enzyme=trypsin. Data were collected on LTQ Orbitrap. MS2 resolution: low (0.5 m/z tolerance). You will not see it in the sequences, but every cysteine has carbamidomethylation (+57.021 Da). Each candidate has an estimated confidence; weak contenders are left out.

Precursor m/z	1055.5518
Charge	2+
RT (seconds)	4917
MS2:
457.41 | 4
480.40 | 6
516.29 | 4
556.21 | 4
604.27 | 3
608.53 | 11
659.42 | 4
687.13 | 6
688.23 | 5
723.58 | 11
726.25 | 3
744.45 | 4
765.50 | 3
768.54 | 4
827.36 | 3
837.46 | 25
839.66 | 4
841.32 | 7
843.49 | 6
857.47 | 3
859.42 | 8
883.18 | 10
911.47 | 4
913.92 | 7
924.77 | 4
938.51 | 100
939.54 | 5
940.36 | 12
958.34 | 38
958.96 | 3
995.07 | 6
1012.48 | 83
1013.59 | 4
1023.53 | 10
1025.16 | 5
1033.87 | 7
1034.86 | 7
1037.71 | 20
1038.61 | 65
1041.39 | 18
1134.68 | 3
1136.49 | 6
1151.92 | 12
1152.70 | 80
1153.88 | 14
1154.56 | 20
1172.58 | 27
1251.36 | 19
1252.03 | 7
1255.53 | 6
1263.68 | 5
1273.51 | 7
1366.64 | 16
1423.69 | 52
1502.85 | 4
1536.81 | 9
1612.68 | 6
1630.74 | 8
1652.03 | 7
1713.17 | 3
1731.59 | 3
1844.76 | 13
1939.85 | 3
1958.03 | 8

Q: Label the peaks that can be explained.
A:
480.40  y4
608.53  y6
723.58  y7
837.46  y8
938.51  y9
1152.70  y11
1366.64  y13
1423.69  y14
1536.81  y15
1652.03  y16
687.13  b6
744.45  b7
859.42  b8
958.34  b9
1172.58  b11
1273.51  b12
1502.85  b14
1630.74  b16
1844.76  b18
1958.03  b19
1134.68  y11-H2O
556.21  b5-H2O
726.25  b7-H2O
841.32  b8-H2O
940.36  b9-H2O
1041.39  b10-H2O
1154.56  b11-H2O
1255.53  b12-H2O
1612.68  b16-H2O
1939.85  b19-H2O
659.42  a6
939.54  y9 isotope
1153.88  y11 isotope

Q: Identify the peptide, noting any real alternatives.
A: MLVDDIGDVTITNDGATILK[Label:13C(6)] (prob. 99%)

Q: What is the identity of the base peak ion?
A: The peak at m/z 938.51 is y9: the last 9 residues (TNDGATILK), charge 1+.